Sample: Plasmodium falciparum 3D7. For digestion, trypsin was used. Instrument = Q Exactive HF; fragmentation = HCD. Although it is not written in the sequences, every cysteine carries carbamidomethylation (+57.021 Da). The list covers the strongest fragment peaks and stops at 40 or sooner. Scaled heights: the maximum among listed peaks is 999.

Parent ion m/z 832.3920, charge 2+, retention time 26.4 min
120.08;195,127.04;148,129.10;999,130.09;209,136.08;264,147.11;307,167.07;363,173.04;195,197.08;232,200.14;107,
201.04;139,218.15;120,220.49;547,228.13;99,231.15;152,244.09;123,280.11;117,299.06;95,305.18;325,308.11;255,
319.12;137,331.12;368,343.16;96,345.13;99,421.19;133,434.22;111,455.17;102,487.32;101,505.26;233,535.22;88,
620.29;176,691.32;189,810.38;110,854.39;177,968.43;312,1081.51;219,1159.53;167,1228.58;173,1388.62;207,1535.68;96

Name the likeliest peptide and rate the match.
KFCFINYADAESAK [99%]

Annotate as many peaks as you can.
y1-H2O at 129.10, y3 at 305.18, y9 at 968.43, y1 at 147.11, Imm-Y at 136.08, int. FC at 308.11, y5 at 505.26, y10 at 1081.51, y1-NH3 at 130.09, y12 at 1388.62, Imm-F at 120.08, y7 at 691.32, y8 at 854.39, y6 at 620.29, y11 at 1228.58, b9 at 1159.53, int. CFI at 421.19, y2 at 218.15, int. FC-CO at 280.11, y4 at 434.22, y2-H2O at 200.14, int. FCF at 455.17, int. IN at 228.13, y13 at 1535.68

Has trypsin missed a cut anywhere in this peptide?
The peptide has 1, after K1.

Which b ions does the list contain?
b9.